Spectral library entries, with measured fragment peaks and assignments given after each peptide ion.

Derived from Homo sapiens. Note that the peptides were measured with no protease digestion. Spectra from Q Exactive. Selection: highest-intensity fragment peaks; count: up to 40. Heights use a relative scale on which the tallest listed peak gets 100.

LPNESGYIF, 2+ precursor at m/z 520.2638
[120.075,100%]
[132.102,8%]
[133.086,20%]
[136.075,34%] [imm. Y]
[165.055,8%]
[166.086,100%] [y1]
[177.112,8%]
[182.081,22%]
[212.103,9%]
[233.165,10%]
[279.170,17%] [y2]
[283.128,8%]
[299.062,31%]
[301.058,6%]
[333.103,11%]
[341.146,45%] [PNE internal]
[416.035,11%]
[428.179,11%] [PNES internal]
[437.250,13%]
[454.228,8%] [b4]
[475.227,8%]
[550.261,6%]
[580.272,6%] [b6-H2O]
[598.284,24%] [b6]
[599.116,40%]
[603.238,8%]
[620.266,17%]
[631.233,13%]
[648.260,35%] [PNESGY internal]
[681.371,27%]
[690.946,9%]
[715.338,6%]
[716.321,11%]
[719.048,8%]
[733.351,81%] [a7]
[743.332,12%] [b7-H2O]
[744.320,25%] [b7-NH3]
[761.346,59%] [b7]
[778.427,41%]
[846.432,17%]
How sure: high, 99%

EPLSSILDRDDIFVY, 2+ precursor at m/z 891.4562
[120.079,56%] [imm. F]
[129.102,16%]
[136.062,9%]
[136.076,11%] [imm. Y]
[182.081,8%] [y1]
[219.149,19%] [FV-CO internal]
[227.103,8%] [b2]
[235.108,15%]
[247.144,10%] [FV internal]
[281.150,23%] [y2]
[294.182,9%]
[334.176,30%]
[409.165,9%]
[460.218,10%]
[485.260,11%]
[495.007,18%]
[576.304,9%]
[591.312,11%]
[615.273,10%]
[728.349,11%]
[1011.458,8%]
[1042.501,12%] [y8]
[1155.566,33%] [y9]
[1223.585,93%] [b11-H2O]
[1225.615,18%]
[1241.589,17%] [b11]
[1268.645,12%] [y10]
[1269.664,10%]
[1336.677,100%] [b12-H2O]
[1354.675,45%] [b12]
[1355.699,27%] [y11]
[1356.663,10%]
[1442.712,40%] [y12]
[1456.765,10%]
[1473.764,9%] [a13]
[1483.753,35%] [b13-H2O]
[1485.726,9%]
[1501.758,27%] [b13]
[1502.741,24%]
[1555.815,9%] [y13]
How sure: high, 99%

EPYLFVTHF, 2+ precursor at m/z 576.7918
[120.078,35%] [imm. F]
[129.102,15%]
[133.086,17%]
[136.075,100%] [imm. Y]
[166.053,11%]
[166.086,16%] [y1]
[177.112,9%]
[181.097,13%]
[182.081,43%]
[183.150,7%]
[199.108,7%] [a2]
[199.144,8%]
[209.092,16%] [b2-H2O]
[213.087,7%]
[221.091,12%]
[239.095,7%]
[239.114,10%] [TH internal]
[245.129,8%]
[249.160,18%] [YL-CO internal]
[253.118,8%]
[277.155,6%] [YL internal]
[299.063,7%]
[303.145,37%] [y2]
[329.101,17%]
[338.183,7%] [VTH internal]
[344.159,15%]
[355.070,32%]
[362.171,6%] [a3]
[372.156,16%] [b3-H2O]
[404.193,27%] [y3]
[441.216,6%]
[457.247,17%]
[485.247,18%] [y4-H2O]
[503.261,28%] [y4]
[650.329,53%]
[763.409,16%] [y6]
[798.403,9%]
[881.440,20%]
[926.474,11%] [y7]
[970.494,6%]
How sure: high, 99%